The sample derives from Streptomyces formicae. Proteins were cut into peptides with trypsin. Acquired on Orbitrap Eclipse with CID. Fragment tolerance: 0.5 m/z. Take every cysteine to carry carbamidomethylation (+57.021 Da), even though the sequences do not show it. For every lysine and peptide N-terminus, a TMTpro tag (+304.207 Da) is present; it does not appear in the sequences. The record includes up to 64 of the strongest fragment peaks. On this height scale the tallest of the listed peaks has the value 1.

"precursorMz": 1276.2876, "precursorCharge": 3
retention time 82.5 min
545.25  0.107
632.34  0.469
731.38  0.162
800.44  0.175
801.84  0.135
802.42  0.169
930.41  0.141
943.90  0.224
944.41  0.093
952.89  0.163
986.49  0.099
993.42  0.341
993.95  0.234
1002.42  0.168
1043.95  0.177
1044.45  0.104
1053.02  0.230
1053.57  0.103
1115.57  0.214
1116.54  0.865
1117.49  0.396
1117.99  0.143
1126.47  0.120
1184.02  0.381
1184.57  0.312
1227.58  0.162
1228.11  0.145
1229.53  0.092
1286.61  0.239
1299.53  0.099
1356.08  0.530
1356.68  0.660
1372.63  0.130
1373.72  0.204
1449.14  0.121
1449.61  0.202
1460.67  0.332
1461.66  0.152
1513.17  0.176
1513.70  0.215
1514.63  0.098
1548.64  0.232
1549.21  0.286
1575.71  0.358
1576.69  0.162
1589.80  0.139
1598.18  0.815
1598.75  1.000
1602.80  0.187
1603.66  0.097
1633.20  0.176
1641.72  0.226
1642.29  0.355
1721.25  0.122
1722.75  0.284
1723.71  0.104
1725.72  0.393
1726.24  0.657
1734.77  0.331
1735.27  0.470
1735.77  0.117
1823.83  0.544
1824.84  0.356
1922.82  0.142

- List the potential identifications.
  SAHTVWEGSLTEGSGTVTFDSSGIGEQAVSWPSR [99%]

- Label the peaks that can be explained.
  545.25 y4; 632.34 y5; 731.38 y6; 800.44 b5; 801.84 b12++; 802.42 y7; 930.41 y8; 952.89 b16++ or y18-H2O++; 986.49 b6; 1002.42 b17++; 1043.95 b18-H2O++; 1053.02 b18++; 1115.57 b7; 1116.54 y10; 1117.49 y10 isotope; 1126.47 b19++; 1184.02 b20++; 1227.58 b21++; 1229.53 y11; 1286.61 y12; 1299.53 b23++; 1356.08 b24++; 1372.63 b10; 1373.72 y13; 1449.61 b26++; 1460.67 y14; 1461.66 y14 isotope; 1513.70 b27++; 1549.21 b28++; 1575.71 y15; 1576.69 y15 isotope; 1598.75 b29++; 1602.80 b12; 1603.66 b12 isotope; 1641.72 b30++ or b13-H2O; 1722.75 y16; 1723.71 y16 isotope; 1735.27 b31++; 1823.83 y17; 1824.84 y17 isotope; 1922.82 y18

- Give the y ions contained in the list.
  y4, y5, y6, y7, y8, y10, y11, y12, y13, y14, y15, y16, y17 and y18.